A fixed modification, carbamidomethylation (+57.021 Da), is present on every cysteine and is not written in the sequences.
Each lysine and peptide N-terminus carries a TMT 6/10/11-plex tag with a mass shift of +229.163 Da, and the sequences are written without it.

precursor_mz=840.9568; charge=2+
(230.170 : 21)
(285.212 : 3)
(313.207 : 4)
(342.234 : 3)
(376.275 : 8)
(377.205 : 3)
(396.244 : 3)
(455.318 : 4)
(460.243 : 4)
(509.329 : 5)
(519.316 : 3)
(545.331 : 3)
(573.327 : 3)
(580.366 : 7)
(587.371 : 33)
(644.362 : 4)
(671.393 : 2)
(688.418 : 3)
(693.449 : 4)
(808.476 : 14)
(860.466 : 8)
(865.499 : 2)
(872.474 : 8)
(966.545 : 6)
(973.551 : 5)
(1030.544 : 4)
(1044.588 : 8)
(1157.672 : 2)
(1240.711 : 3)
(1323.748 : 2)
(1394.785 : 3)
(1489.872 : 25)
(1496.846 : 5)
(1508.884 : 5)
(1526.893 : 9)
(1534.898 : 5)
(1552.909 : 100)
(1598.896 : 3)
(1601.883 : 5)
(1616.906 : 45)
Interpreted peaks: y3 = 587.371, intact tag = 230.170, y6 = 860.466, b6-CH4SO = 872.474, y1 = 376.275, y8 = 1044.588, y7 = 973.551, b4-CH4SO = 644.362, b2-CH4SO = 460.243, b8-CH4SO = 1030.544, b1 = 377.205, b3-CH4SO = 573.327, y10-CH4SO = 1240.711, y4 = 688.418, y9 = 1157.672, y4-NH3 = 671.393
Leading candidate: M(ox)M(ox)IALDGTPNK
Assignment confidence: 0.99
Mods: oxidation on M1 and oxidation on M2
Calculated monoisotopic mass: 1679.8992 Da
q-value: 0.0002
Measured neutral mass: 1679.899 Da

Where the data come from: The biological source of the sample is Staphylococcus aureus. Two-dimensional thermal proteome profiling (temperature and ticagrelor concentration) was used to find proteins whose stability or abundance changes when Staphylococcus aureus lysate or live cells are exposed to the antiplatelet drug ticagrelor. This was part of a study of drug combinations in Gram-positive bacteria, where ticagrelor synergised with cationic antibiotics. Sample details: tmt mix: ticagrelor doses and temperatures (2D thermal proteome profiling). Digested with trypsin. Data acquired on Q Exactive.